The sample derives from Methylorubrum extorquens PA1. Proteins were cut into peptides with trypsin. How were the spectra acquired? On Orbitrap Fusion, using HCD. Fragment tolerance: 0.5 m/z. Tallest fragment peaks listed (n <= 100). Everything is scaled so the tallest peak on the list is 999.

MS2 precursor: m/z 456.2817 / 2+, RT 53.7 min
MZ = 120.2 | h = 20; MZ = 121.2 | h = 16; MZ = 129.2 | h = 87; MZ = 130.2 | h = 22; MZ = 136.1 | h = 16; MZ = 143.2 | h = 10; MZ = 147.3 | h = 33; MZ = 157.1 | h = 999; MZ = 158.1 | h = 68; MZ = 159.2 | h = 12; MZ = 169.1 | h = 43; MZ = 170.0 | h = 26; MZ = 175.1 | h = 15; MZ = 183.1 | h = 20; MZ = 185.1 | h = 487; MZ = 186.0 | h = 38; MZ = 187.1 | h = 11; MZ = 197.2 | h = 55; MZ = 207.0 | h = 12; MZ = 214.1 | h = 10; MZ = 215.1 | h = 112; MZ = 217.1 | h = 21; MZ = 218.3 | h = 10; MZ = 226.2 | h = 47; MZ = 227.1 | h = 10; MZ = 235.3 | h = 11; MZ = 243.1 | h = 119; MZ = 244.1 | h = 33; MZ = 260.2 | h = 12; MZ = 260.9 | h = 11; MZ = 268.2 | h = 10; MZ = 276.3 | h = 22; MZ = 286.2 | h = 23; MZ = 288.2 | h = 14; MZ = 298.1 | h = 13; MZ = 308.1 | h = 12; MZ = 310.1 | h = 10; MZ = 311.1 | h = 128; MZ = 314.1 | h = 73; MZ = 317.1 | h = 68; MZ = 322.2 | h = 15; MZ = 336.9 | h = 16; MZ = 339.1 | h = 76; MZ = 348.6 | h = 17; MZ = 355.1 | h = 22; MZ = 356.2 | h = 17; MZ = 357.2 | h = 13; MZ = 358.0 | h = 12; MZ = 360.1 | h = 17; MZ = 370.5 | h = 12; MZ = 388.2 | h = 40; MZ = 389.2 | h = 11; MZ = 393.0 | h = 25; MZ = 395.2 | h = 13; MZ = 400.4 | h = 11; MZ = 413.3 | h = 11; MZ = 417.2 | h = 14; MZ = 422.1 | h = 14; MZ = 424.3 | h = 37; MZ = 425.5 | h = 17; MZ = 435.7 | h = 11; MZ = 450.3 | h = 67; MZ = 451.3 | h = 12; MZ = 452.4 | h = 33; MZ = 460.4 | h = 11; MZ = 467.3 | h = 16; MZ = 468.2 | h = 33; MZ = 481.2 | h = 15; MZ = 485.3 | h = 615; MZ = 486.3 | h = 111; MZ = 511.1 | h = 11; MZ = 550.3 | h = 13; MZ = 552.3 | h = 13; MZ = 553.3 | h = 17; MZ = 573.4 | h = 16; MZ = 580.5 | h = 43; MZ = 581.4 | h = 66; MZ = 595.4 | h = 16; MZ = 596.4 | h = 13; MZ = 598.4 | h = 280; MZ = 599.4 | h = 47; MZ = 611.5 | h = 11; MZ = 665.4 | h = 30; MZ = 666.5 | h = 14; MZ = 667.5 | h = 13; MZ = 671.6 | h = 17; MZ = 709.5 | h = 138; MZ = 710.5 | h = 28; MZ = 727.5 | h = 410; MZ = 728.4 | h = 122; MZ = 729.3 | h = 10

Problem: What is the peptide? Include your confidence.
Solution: ALELPAGIK
Est. probability: 99%

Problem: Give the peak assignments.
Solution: 317.1 y3, 388.2 y4, 485.3 y5, 598.4 y6, 727.5 y7, 185.1 b2, 314.1 b3, 129.2 y1-H2O, 468.2 y5-NH3, 581.4 y6-NH3, 157.1 a2, 286.2 a3, 243.1 y2-NH3 or y5^2, 389.2 y4 M+1, 486.3 y5 M+1, 599.4 y6 M+1, 728.4 y7 M+1

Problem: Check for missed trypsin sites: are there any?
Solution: Zero.